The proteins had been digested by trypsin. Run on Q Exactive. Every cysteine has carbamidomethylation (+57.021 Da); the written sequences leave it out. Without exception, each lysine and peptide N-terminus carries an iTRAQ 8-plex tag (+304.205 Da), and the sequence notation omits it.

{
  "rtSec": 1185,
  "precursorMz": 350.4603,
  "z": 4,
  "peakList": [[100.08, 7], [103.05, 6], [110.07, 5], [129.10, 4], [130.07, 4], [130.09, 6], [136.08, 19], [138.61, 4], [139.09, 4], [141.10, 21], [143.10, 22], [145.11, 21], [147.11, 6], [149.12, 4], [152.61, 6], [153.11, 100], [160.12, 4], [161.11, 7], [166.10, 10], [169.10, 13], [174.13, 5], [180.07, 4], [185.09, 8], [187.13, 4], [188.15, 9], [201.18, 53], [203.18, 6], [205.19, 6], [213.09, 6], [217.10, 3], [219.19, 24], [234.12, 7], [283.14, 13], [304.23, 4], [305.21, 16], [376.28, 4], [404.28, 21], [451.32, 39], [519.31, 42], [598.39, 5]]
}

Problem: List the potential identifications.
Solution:
1) VDPANFK	99%

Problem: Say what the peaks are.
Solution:
  519.31 b2
  451.32 y1
  404.28 b1
  305.21 intact tag
  283.14 int PAN
  598.39 y2
  376.28 a1

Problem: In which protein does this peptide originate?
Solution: Hemoglobin subunit alpha (Q8JH84), residues 95 to 101.

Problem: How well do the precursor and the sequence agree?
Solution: Error -0.5 ppm vs. calculated m/z 350.4605.

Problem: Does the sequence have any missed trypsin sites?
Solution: There are none.

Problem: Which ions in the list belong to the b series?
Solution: b1 and b2.